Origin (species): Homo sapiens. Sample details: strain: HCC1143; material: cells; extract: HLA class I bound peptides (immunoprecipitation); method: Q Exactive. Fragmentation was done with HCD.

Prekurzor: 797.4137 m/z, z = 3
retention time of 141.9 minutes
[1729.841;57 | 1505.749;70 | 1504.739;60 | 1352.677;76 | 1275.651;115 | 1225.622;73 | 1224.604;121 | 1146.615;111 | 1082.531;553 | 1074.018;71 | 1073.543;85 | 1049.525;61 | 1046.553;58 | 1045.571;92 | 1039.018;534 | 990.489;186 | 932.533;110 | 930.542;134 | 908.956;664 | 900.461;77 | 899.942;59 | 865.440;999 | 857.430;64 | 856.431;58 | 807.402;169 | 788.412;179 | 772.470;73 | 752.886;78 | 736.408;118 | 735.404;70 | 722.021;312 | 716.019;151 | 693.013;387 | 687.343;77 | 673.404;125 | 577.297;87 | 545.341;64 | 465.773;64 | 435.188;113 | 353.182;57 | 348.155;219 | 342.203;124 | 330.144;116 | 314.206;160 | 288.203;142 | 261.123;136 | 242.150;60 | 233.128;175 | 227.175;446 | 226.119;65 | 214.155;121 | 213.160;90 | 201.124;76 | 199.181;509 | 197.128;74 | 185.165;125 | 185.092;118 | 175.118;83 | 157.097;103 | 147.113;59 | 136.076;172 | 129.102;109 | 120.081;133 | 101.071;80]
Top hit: LLSPYSPQTQETDSAVQKELR (prob. 99%)
Mods: none; Chemical formula: C103H168N28O37; Error: +2.8 ppm; Intensity explained: 75%; Backbone bonds with an ion: 15 of 20; Protein's organism: Homo sapiens; Precursor neutral mass: 2389.219 Da
Annotation:
  175.118 y_1
  288.203 y_2
  545.341 y_4
  673.404 y_5
  772.470 y_6
  930.542 y_8
  465.773 y_8++
  1045.571 y_9
  1146.615 y_10
  1275.651 y_11
  1504.739 y_13
  752.886 y_13++
  865.440 y_15++
  908.956 y_16++
  990.489 y_17++
  1039.018 y_18++
  693.013 y_18+++
  1082.531 y_19++
  722.021 y_19+++
  227.175 b_2
  314.206 b_3
  856.431 y_15-H2O++
  899.942 y_16-H2O++
  1073.543 y_19-H2O++
  1074.018 y_19-NH3++
  199.181 a_2
  157.097 int(SP-CO)
  185.092 int(SP)
  201.124 int(LS)
  226.119 int(PQ)
  233.128 int(PY-CO)
  261.123 int(PY)
  330.144 int(SPY-H2O)
  348.155 int(SPY)
  435.188 int(SPYS)
  101.071 Imm-Q
  136.076 Imm-Y
  1505.749 y_13 isotope